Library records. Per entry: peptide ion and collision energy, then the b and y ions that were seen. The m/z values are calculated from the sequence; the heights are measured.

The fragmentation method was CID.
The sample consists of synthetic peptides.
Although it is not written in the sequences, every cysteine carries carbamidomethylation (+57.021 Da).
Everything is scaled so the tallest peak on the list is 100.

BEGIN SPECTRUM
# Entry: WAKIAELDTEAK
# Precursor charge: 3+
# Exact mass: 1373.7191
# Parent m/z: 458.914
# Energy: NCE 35
218.150[49] "y2"
224.624[3] "y4++"
258.124[9] "b2"
282.137[3] "y5++"
338.679[23] "y6++"
347.193[6] "y3"
350.195[26] "b6++"
386.219[3] "b3"
403.201[3] "y7++"
406.737[46] "b7++"
438.719[3] "y8++"
448.240[40] "y4"
495.261[9] "y9++"
514.774[6] "b9++"
559.309[40] "y10++"
563.267[100] "y5"
570.340[40] "b5"
579.295[17] "b10++"
594.827[54] "y11++"
614.814[3] "b11++"
676.351[34] "y6"
699.382[31] "b6"
805.394[9] "y7"
812.466[3] "b7"
END SPECTRUM

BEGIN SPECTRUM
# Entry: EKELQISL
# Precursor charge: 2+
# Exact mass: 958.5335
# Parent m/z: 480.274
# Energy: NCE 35
219.134[100] "y2"
258.145[2] "b2"
332.218[64] "y3"
371.211[3] "b6++"
387.187[2] "b3"
414.727[30] "b7++"
415.753[9] "y7++"
460.277[42] "y4"
500.271[14] "b4"
573.361[8] "y5"
628.330[23] "b5"
702.403[14] "y6"
741.414[37] "b6"
828.446[21] "b7"
END SPECTRUM

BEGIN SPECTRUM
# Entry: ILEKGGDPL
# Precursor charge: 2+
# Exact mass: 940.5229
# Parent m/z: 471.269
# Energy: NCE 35
227.175[30] "b2"
229.155[19] "y2"
344.182[1] "y3"
356.218[5] "b3"
357.195[2] "b7++"
358.185[2] "y7++"
405.721[15] "b8++"
414.727[4] "y8++"
458.225[3] "y5"
484.313[1] "b4"
586.320[8] "y6"
598.356[1] "b6"
713.383[24] "b7"
715.362[100] "y7"
810.436[4] "b8"
828.446[9] "y8"
END SPECTRUM

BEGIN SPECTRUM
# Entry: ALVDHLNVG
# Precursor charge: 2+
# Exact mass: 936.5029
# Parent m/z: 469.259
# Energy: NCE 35
175.108[12] "y2"
185.128[9] "b2"
284.197[2] "b3"
289.151[1] "y3"
377.198[3] "y7++"
382.208[16] "b7++"
431.743[100] "b8++"
433.740[2] "y8++"
536.283[1] "b5"
649.367[4] "b6"
654.321[6] "y6"
753.389[23] "y7"
763.410[48] "b7"
END SPECTRUM

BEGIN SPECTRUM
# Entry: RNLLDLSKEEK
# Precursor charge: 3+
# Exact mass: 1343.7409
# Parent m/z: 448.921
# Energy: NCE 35
147.113[8] "y1"
203.103[5] "y3++"
249.163[3] "b4++"
267.150[4] "y4++"
271.151[5] "b2"
276.155[28] "y2"
306.677[1] "b5++"
310.666[10] "y5++"
363.219[2] "b6++"
367.208[64] "y6++"
384.235[49] "b3"
405.198[10] "y3"
406.735[10] "b7++"
424.722[19] "y7++"
470.782[6] "b8++"
481.264[4] "y8++"
497.319[21] "b4"
533.293[13] "y4"
535.304[53] "b9++"
537.806[3] "y9++"
594.827[21] "y10++"
599.825[24] "b10++"
612.346[100] "b5"
620.325[38] "y5"
725.430[22] "b6"
733.409[9] "y6"
812.462[15] "b7"
848.436[15] "y7"
940.557[3] "b8"
END SPECTRUM

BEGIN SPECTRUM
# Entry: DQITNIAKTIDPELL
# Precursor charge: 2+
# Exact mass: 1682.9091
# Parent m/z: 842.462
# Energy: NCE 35
244.093[1] "b2"
245.186[2] "y2"
357.177[3] "b3"
374.229[1] "y3"
458.225[3] "b4"
471.281[47] "y4"
549.811[1] "b10++"
556.832[1] "y10++"
572.267[3] "b5"
586.308[31] "y5"
607.325[2] "b11++"
613.853[2] "y11++"
655.851[7] "b12++"
664.377[3] "y12++"
685.352[21] "b6"
699.392[8] "y6"
720.372[40] "b13++"
756.389[14] "b7"
776.914[85] "b14++"
784.948[7] "y14++"
800.440[16] "y7"
884.484[7] "b8"
928.535[14] "y8"
985.531[9] "b9"
999.572[28] "y9"
1098.615[63] "b10"
1112.656[5] "y10"
1213.642[100] "b11"
1226.699[7] "y11"
1310.695[3] "b12"
1327.747[6] "y12"
1439.738[7] "b13"
1440.831[6] "y13"
END SPECTRUM

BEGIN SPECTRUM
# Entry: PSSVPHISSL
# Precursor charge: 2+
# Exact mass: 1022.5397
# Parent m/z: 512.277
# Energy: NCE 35
185.092[10] "b2"
219.134[7] "y2"
272.124[4] "b3"
303.156[13] "b6++"
306.166[18] "y3"
327.184[2] "y6++"
359.698[12] "b7++"
371.193[23] "b4"
403.214[19] "b8++"
419.250[9] "y4"
420.235[2] "y8++"
446.730[15] "b9++"
463.751[3] "y9++"
468.245[10] "b5"
556.309[7] "y5"
605.304[17] "b6"
653.362[100] "y6"
718.388[45] "b7"
752.430[6] "y7"
805.420[7] "b8"
839.462[30] "y8"
892.452[2] "b9"
926.494[16] "y9"
END SPECTRUM

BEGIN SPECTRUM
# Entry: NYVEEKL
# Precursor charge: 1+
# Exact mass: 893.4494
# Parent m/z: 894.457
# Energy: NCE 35
260.197[5] "y2"
278.114[24] "b2"
377.182[72] "b3"
389.239[29] "y3"
506.225[60] "b4"
518.282[50] "y4"
617.350[54] "y5"
635.267[100] "b5"
763.362[32] "b6"
780.414[12] "y6"
END SPECTRUM